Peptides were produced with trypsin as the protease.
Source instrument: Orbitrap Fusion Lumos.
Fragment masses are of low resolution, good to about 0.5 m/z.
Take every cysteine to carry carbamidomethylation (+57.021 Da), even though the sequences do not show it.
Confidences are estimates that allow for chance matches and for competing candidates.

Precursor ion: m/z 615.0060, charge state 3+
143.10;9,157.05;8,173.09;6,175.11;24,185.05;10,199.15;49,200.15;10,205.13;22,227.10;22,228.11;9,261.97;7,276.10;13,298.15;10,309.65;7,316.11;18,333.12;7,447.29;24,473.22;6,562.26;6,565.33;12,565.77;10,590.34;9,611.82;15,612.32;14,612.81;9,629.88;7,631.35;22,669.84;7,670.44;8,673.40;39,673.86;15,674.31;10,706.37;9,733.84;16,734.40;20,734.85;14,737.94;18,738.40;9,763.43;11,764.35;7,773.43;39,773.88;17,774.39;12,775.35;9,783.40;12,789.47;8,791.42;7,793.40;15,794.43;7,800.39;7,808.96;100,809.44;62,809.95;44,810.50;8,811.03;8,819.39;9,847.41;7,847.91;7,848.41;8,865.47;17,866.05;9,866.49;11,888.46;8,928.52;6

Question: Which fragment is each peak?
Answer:
m/z 175.11: y1+ +R
m/z 276.10: y2+ +T
m/z 590.34: y6+
m/z 789.47: y8+ +AQ
m/z 473.22: y9++ +R
m/z 316.11: y9+++
m/z 565.33: y11++ +AL
m/z 629.88: y12++ +E
m/z 673.40: y13++ +S
m/z 737.94: y14++ +E
m/z 773.43: y15++ +A
m/z 808.96: y16++ +A
m/z 865.47: y17++ +L
m/z 227.10: b2+ +LL
m/z 298.15: b3+ +A
m/z 157.05: y1-H2O+
m/z 928.52: y9-NH3+
m/z 199.15: a2+

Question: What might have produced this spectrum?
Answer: LLAAESEALRAQLGGSTR
Match probability: 0.99

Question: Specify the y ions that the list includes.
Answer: y1, y2, y6, y8, y9, y11, y12, y13, y14, y15, y16 and y17.